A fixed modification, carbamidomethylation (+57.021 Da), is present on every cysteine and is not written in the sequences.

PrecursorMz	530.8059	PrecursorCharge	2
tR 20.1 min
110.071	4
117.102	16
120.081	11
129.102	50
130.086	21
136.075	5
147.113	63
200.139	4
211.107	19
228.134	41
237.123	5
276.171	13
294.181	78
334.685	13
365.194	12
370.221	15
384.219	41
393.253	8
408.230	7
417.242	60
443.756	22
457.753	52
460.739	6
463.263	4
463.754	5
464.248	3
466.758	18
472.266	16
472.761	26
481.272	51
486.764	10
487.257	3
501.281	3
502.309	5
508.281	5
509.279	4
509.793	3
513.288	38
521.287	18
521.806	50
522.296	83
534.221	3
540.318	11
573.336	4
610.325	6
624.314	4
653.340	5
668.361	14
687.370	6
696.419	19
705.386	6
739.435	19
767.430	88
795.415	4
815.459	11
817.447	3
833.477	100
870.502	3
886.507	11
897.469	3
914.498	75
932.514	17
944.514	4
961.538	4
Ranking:
1. VQHRFVFK | 99%
Precursor error: -0.5 ppm
Share of listed intensity explained: 75%
Labelled peaks:
- imm H, 110.071
- imm F, 120.081
- y1-H2O, 129.102
- y1-NH3, 130.086
- y1, 147.113
- a2, 200.139
- b2-NH3, 211.107
- b2, 228.134
- y2-H2O, 276.171
- y2, 294.181
- b5++, 334.685
- b3, 365.194
- b6++, 384.219
- y3, 393.253
- y6++, 417.242
- b7++, 457.753
- y7-NH3++, 472.761
- y7++, 481.272
- precursor-NH3++, 522.296
- y4, 540.318
- b5, 668.361
- y5, 696.419
- a6, 739.435
- b6, 767.430
- y6, 833.477
- a7, 886.507
- b7-NH3, 897.469
- b7, 914.498
- y7-NH3, 944.514
- y7, 961.538

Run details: Fragmentation: HCD. These are synthetic peptides, not a digest.